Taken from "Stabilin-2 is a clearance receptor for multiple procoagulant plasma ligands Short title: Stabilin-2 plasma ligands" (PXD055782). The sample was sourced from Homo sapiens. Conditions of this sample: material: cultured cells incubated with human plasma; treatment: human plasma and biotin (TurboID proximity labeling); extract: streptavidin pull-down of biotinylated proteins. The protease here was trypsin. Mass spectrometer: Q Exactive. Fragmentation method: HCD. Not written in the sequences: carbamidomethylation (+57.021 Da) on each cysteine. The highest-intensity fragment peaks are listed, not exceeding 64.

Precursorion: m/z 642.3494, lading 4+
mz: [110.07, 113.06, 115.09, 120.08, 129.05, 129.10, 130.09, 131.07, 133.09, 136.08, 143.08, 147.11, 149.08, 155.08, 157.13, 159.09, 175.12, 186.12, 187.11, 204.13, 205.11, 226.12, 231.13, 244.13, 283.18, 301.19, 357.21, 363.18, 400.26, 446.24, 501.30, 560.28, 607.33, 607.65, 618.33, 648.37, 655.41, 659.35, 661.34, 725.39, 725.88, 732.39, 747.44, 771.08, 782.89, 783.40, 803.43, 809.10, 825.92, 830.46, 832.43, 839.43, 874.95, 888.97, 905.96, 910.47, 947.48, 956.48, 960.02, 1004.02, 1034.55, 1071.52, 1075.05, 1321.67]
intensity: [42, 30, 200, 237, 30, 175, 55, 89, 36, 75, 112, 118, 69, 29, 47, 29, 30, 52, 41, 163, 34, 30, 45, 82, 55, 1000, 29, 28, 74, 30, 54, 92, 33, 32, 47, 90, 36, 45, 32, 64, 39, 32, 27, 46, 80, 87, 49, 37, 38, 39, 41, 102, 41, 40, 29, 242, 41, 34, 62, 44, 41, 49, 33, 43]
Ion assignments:
147.11,y1+ +K
204.13,y2+ +G
301.19,y3+ +P
400.26,y4+ +V
501.30,y5+ +T
648.37,y6+ +F
747.44,y7+ +V
1034.55,y18++
771.08,y20+++ +N[+0.9840]K
143.08,b2+ +AA
803.43,b14++
910.47,b16++ +VD
607.33,b16+++
960.02,b17++ +V
129.10,y1-H2O+
130.09,y1-NH3+
186.12,y2-H2O+
187.11,y2-NH3+
283.18,y3-H2O+
618.33,b6-H2O+
1075.05,b19-H2O++
115.09,a2+
155.08,internal PG
244.13,internal N[+0.9840]K
357.21,internal IN[+0.9840]K
110.07,imm. H
120.08,imm. F
159.09,imm. W
Top candidate: AAIN[+0.9840]KHIQTLRDWGVDVFTVPGK (90%)
PTMs: deamidation on N4
Matched intensity: 66%
Bonds covered: 11 of 22
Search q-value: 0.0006
Protein: Bifunctional ligase/repressor BirA (birA, P06709)
Organism: Escherichia coli